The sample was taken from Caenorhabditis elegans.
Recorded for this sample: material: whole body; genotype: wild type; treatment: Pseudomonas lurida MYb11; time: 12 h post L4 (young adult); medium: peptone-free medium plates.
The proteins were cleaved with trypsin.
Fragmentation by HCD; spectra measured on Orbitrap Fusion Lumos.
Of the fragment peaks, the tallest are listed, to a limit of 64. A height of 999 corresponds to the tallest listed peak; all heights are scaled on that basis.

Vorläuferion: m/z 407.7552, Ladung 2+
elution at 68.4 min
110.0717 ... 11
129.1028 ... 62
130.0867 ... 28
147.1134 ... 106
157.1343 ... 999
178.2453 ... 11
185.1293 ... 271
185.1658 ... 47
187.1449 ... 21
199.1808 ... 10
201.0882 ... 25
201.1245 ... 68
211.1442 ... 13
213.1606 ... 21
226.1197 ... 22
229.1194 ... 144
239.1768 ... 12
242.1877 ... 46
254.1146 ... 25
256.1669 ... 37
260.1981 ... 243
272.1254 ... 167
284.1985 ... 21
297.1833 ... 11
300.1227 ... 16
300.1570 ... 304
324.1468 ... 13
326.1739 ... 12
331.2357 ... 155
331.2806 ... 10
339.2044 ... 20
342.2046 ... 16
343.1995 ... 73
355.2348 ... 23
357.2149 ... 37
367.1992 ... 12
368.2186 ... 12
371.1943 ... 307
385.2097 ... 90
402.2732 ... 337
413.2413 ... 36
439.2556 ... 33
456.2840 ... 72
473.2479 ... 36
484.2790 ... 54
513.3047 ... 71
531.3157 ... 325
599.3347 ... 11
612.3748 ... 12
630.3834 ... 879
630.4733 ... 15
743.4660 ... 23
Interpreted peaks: 129.1028 [y1-H2O], 130.0867 [y1-NH3], 147.1134 [y1], 157.1343 [a2], 185.1293 [b2], 185.1658 [IV-CO internal], 201.0882 [EA internal], 201.1245 [VE-CO internal], 213.1606 [IV internal], 229.1194 [VE internal], 242.1877 [y2-H2O], 254.1146 [EAA-H2O internal], 256.1669 [AAL internal], 260.1981 [y2], 272.1254 [EAA internal], 284.1985 [b3], 300.1570 [VEA internal], 331.2357 [y3], 342.2046 [IVE internal], 371.1943 [VEAA internal], 385.2097 [EAAL internal], 402.2732 [y4], 413.2413 [b4], 456.2840 [a5], 484.2790 [b5], 513.3047 [y5-H2O], 531.3157 [y5], 612.3748 [y6-H2O], 630.3834 [y6], 743.4660 [y7]
Candidate sequences:
1. AIVEAALK (prob. 99%)
Precursor mass error: -0.2 ppm
Intensity explained: 92%
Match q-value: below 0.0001
Protein: Ground-like domain-containing protein (grl-16, H2L083)
Residues: 388-395
Organism: Caenorhabditis elegans
Measured neutral mass: 813.496 Da
Stretches of unproven order: none